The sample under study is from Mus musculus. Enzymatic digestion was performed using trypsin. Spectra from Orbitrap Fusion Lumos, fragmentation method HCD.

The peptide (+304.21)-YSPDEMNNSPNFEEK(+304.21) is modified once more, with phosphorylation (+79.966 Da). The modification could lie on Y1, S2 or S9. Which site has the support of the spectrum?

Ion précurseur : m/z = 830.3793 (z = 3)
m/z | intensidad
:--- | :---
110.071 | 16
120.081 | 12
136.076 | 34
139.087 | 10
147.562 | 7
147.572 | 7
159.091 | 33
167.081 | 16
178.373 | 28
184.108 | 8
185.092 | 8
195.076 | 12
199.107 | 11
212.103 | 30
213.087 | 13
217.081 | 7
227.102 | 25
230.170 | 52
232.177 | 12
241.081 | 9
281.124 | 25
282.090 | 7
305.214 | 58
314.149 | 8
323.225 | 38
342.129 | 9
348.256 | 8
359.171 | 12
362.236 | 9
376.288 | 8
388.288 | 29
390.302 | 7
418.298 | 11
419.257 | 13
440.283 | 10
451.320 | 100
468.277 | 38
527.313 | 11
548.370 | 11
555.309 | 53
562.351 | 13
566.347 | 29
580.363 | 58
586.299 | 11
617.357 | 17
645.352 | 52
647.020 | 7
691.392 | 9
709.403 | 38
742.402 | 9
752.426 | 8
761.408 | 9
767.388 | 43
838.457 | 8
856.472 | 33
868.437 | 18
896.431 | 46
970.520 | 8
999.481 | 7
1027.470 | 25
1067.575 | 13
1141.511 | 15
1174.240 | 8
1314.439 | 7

S9 accounts for b2 at 555.309, b4 at 767.388 and b5 at 896.431, which S2 cannot do. Placement on S9 fits b2 at 555.309, b4 at 767.388 and b5 at 896.431; placement on Y1 does not. The peptide is (+304.21)-YSPDEMNNS(+79.97)PNFEEK(+304.21), with the modification on S9.

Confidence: high, 99%
Interpreted peaks:
* 120.081 = imm F
* 136.076 = imm Y
* 167.081 = int. SP-18
* 184.108 = int. PN-28
* 185.092 = int. SP
* 212.103 = int. PN
* 213.087 = int. PD
* 305.214 = cleaved tag
* 342.129 = int. PDE
* 359.171 = int. PNF
* 440.283 = a1
* 451.320 = y1
* 468.277 = b1
* 527.313 = a2
* 555.309 = b2
* 562.351 = y2-18
* 580.363 = y2
* 691.392 = y3-18
* 709.403 = y3
* 767.388 = b4
* 838.457 = y4-18
* 856.472 = y4
* 868.437 = a5
* 896.431 = b5
* 970.520 = y5
* 999.481 = a6
* 1027.470 = b6
* 1067.575 = y6
* 1141.511 = b7